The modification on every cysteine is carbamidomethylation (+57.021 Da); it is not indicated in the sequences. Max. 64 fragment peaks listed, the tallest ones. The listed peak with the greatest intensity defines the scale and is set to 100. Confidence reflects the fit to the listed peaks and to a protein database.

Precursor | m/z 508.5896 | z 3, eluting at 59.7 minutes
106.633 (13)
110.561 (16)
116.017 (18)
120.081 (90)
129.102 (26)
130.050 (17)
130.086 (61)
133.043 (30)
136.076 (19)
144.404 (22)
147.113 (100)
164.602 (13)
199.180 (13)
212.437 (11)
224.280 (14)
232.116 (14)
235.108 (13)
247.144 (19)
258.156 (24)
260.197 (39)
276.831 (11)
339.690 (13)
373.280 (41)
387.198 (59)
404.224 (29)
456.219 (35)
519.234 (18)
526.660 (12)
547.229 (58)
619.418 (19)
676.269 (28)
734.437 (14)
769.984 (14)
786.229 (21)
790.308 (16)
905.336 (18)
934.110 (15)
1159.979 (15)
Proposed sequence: RTECENDFVLIK (prob. 99%)
Modified residues: only the fixed ones
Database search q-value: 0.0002
Observed mass: 1522.747 Da
Peak assignments:
- 147.113: y1
- 120.081: imm. F
- 130.086: y1-NH3
- 387.198: b3
- 547.229: b4
- 373.280: y3
- 260.197: y2
- 133.043: imm. C(cam)
- 676.269: b5
- 129.102: y1-H2O
- 258.156: b2
- 247.144: internal-FV
- 619.418: y5
- 905.336: b7
- 519.234: a4
- 790.308: b6
- 734.437: y6

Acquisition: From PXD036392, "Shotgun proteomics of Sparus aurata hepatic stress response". The sample analysed here came from Sparus aurata. The proteins underwent trypsin digestion. What were the spectra measured on? Q Exactive.